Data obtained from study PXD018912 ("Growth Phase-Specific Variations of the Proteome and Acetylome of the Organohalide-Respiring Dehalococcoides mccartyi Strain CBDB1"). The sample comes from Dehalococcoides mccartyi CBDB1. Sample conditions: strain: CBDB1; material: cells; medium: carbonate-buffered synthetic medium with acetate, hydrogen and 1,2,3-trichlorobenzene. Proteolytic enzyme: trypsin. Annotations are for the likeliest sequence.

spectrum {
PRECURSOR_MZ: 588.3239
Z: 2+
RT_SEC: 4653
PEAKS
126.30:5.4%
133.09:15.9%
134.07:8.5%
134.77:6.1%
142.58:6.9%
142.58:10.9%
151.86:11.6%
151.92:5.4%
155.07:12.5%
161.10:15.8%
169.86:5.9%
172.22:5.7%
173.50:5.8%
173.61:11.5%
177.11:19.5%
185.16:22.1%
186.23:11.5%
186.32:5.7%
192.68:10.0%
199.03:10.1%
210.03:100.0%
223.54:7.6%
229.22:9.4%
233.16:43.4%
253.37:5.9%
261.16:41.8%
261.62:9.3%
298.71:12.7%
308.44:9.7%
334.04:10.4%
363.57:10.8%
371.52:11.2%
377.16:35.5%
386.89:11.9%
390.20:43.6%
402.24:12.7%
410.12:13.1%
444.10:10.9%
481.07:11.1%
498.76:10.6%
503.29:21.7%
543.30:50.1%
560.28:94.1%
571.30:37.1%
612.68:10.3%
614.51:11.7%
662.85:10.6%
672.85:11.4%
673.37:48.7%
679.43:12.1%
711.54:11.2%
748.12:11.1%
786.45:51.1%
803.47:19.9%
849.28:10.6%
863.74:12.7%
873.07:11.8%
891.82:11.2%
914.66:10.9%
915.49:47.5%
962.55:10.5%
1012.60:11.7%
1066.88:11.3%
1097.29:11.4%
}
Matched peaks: 560.28 (y6), 673.37 (y7), 786.45 (y8), 915.49 (y9), 261.16 (b2), 390.20 (b3), 503.29 (b4), 233.16 (a2)
Candidate sequences:
1. LFELIGEAAGR (0.90)
Modifications: none
Chemical formula: C53H86N14O16
Explained intensity: 33%
Bond coverage: 4 of 10
Precursor neutral mass: 1174.633 Da
Stretches of unproven order: L1-F2, G6-R11